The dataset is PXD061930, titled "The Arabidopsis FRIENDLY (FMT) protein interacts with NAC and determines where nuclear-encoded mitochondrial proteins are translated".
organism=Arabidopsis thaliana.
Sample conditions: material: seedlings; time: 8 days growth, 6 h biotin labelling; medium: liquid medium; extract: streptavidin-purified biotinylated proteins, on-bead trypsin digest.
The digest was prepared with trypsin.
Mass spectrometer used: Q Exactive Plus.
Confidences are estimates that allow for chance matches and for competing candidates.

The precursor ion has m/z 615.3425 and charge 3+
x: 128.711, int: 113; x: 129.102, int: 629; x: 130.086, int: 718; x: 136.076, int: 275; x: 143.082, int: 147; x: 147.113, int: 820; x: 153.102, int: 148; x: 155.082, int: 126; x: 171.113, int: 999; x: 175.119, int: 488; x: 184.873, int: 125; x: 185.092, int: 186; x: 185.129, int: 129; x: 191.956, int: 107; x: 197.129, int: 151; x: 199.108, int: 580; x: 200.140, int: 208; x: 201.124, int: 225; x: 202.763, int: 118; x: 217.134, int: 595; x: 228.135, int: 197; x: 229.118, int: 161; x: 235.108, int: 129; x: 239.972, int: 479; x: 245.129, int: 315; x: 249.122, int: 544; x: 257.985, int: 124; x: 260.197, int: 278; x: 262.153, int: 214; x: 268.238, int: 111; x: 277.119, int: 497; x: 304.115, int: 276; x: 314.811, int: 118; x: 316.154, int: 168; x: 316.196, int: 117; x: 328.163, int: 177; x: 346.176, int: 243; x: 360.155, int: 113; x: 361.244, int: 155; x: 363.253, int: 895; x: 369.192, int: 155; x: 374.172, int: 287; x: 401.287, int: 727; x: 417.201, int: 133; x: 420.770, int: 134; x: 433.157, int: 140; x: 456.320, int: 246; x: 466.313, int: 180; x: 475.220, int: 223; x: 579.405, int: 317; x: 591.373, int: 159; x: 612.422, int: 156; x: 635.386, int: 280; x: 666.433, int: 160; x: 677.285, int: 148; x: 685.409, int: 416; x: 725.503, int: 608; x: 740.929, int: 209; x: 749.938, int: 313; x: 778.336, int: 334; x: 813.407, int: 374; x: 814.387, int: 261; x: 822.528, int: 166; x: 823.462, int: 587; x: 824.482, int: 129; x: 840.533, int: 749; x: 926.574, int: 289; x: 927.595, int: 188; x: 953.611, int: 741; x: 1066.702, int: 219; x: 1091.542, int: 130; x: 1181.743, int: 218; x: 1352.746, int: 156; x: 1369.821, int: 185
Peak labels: y1-H2O (129.10), y1-NH3 (130.09), y1 (147.11), a2 (171.11), int(PV) (197.13), b2 (199.11), int(DI-CO) (201.12), int(PF-CO) (217.13), int(DI) (229.12), int(PF) (245.13), int(FE-CO) (249.12), y2 (260.20), int(FE) (277.12), int(TSD) (304.12), int(SDI) (316.15), b3-H2O (328.16), b3 (346.18), y6++ (363.25), int(PFE) (374.17), int(TSDI) (417.20), y7++ (420.77), int(ETSD) (433.16), y4 (456.32), int(LRPV) (466.31), b4 (475.22), y10++ (591.37), y5 (612.42), int(PFETSD) (677.29), y12++ (685.41), y6 (725.50), y13-H2O++ (740.93), y13++ (749.94), b7 (778.34), y7-H2O (822.53), y14++ (823.46), y7 (840.53), y8 (953.61), y9 (1066.70), y10 (1181.74), y12 (1369.82)
First choice: TPFETSDILDLRPVIK
Confidence: 99%
Chemical formula: C84H138N20O26 | Precursor error: -1.9 ppm | Share of listed intensity explained: 68% | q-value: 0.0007 | Specificity: one end was not made by the enzyme